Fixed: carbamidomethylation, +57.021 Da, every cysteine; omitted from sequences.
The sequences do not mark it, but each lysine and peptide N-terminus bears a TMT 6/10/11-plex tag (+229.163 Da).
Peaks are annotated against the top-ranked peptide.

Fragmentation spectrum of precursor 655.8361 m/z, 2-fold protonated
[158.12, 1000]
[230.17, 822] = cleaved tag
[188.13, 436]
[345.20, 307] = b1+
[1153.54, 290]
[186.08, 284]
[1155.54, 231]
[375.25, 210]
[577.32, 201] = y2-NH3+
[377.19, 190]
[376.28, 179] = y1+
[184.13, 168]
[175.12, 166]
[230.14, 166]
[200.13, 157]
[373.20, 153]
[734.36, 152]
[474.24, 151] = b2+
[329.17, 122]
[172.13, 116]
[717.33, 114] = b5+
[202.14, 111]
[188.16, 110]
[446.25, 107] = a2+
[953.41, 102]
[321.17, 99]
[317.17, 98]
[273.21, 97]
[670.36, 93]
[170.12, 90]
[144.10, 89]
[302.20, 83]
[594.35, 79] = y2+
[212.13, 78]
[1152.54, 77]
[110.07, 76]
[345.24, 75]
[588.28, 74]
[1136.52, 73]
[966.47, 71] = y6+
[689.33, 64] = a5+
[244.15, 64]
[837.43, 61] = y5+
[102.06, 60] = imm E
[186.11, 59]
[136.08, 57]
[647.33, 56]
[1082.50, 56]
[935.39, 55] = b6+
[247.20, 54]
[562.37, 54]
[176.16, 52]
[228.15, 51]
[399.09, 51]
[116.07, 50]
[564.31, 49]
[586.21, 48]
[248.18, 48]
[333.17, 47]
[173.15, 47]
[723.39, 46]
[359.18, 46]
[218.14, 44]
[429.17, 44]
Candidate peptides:
#1 DEEGGW[+31.9898]K 90%
Modifications: dioxidation on W6; Formula: C51[13C]8H89N11[15N]2O20; Monoisotopic mass: 1309.6556 Da; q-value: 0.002; Protein: Geminin coiled-coil domain-containing protein 1 (Gmnc, Q3URY2); Protein positions: 319-325; Precursor neutral mass: 1309.658 Da

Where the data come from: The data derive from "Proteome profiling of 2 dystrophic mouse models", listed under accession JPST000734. The specimen is from Mus musculus. Recorded for this sample: strain: C57BL/6 background; material: tibialis anterior muscle; health: mixed: healthy and Duchenne muscular dystrophy models; multiplexed genotypes: wild type, mdx, mdx52 (3 mice each); fraction: IEF fraction 23. The protein sample was treated with trypsin for digestion. The spectra come from Q Exactive, and fragmentation was by HCD.